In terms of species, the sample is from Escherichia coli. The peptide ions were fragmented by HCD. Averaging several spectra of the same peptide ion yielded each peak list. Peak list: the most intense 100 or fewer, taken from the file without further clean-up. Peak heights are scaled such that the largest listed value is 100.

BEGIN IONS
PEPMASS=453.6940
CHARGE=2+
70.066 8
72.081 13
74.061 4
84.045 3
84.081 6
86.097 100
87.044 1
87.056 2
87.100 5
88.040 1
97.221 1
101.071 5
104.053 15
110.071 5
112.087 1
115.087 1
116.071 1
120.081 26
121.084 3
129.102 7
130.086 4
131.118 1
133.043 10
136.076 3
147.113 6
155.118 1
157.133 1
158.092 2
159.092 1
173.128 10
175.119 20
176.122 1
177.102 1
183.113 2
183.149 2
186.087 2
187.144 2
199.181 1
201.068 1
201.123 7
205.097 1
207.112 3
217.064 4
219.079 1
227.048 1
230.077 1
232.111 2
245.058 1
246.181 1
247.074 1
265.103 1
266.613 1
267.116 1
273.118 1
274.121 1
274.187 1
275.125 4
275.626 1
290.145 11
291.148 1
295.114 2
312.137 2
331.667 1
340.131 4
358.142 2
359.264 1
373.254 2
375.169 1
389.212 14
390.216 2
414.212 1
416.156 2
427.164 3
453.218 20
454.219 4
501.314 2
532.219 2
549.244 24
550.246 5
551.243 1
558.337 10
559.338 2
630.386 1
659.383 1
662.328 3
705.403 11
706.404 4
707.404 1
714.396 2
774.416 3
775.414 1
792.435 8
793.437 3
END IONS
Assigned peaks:
y1 175.119
y2 290.145
y3 389.212
y4 549.244
y4++ 275.125
y5 662.328
y5++ 331.667
b2 245.058
b3 358.142
y1-NH3 158.092
y2-NH3 273.118
y4-NH3 532.219
y4-NH3++ 266.613
b2-H2O 227.048
b3-H2O 340.131
a2 217.064
internal LC(cam) 274.121
internal TLC(cam) 375.169
Imm-V 72.081
Imm-T 74.061
Imm-L/I 86.097
Imm-D 88.040
Imm-R-NH3 112.087
Imm-C(cam) 133.043
Imm-L/I 13C 87.100
y1 13C 176.122
y4++ 13C 275.626
y2 13C 291.148
y3 13C 390.216
y4 13C 550.246
y4 13C2 551.243
Putative peptide: C(pyrocam)TLC(cam)VDR
Estimated confidence: 0.99
PTMs: cyclised carbamidomethylation on C1 and carbamidomethylation on C4 | Monoisotopic mass: 905.3735 Da | Backbone bonds with an ion: 5 of 6